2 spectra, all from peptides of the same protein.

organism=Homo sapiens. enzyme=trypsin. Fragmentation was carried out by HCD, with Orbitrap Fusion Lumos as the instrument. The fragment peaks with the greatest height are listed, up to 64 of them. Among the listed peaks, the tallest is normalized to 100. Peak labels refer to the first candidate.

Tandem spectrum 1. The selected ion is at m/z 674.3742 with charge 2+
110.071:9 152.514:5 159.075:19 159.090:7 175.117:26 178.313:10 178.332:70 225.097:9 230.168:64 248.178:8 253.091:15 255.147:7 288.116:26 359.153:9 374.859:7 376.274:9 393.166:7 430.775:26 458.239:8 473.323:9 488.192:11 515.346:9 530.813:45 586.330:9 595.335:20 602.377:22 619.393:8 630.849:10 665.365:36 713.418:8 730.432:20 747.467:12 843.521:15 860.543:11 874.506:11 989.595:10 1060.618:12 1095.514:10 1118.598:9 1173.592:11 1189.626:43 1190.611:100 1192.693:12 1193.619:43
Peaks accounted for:
175.117,y_1
747.467,y_4
860.543,y_5
430.775,y_5^2
989.595,y_6
1060.618,y_7
530.813,y_7^2
595.335,y_8^2
630.849,y_9^2
159.075,b_2
288.116,b_3
359.153,b_4
488.192,b_5
515.346,y_2-NH3
602.377,y_3-NH3
730.432,y_4-NH3
843.521,y_5-NH3
586.330,y_8-H2O^2
665.365,p-H2O^2
230.168,whole tag
Candidate: SAEAELQSK(tmt)R
How sure: almost certain

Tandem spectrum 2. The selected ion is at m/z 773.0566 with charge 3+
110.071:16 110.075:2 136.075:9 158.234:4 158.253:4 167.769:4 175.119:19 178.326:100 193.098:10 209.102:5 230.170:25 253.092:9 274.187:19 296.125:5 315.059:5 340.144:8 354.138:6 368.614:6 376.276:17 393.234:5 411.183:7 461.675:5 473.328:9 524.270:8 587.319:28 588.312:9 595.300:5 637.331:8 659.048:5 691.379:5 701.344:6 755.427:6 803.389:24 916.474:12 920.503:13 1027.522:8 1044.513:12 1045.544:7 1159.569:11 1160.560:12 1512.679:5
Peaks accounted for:
175.119,y_1
274.187,y_2
587.319,y_5
803.389,y_7
916.474,y_8
1044.513,y_9
1159.569,y_10
1512.679,y_13
920.503,b_6
637.331,b_9^2
701.344,b_10^2
1027.522,y_9-NH3
193.098,a_2
253.092,HD internal
354.138,DTH internal
110.071,immonium H
136.075,immonium Y
230.170,whole tag
Candidate: GYLNK(tmt)DTHDQLSEPSEVR
How sure: almost certain

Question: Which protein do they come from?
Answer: Plectin (PLEC, Q15149).